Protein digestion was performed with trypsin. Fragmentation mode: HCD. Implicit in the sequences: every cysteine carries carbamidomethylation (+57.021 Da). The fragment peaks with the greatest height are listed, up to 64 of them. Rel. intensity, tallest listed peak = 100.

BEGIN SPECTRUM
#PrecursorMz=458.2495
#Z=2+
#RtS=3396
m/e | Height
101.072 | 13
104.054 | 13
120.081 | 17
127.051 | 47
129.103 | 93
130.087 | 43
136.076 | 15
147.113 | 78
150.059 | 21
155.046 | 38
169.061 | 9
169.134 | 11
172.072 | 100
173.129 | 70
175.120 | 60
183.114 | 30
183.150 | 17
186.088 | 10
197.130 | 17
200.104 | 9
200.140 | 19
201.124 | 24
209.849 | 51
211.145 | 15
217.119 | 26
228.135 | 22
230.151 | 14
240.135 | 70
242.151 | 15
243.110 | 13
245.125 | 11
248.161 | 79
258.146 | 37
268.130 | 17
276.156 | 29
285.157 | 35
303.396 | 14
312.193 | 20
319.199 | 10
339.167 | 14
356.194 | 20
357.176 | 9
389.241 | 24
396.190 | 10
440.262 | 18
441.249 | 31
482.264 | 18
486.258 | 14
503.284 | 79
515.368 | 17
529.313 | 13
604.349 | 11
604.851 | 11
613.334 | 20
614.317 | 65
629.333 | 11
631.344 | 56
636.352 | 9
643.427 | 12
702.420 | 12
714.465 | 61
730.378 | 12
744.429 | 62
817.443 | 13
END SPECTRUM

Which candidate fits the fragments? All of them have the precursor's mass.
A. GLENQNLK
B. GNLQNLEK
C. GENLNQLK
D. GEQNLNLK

Answer: B
Count of matched b and y ions: 1 for A, 8 for B, 1 for C and 1 for D.

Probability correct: 99%
Fragment ions:
m/z 172.072: b2
m/z 129.103: y1-H2O
m/z 503.284: y4
m/z 147.113: y1
m/z 614.317: y5-NH3
m/z 744.429: y6
m/z 631.344: y5
m/z 130.087: y1-NH3
m/z 155.046: b2-NH3
m/z 258.146: y2-H2O
m/z 285.157: b3
m/z 276.156: y2
m/z 389.241: y3
m/z 356.194: internal NLQ
m/z 613.334: y5-H2O
m/z 268.130: b3-NH3
m/z 339.167: internal NLE-H2O
m/z 486.258: y4-NH3
m/z 101.072: imm. Q
m/z 396.190: b4-NH3
m/z 357.176: internal NLE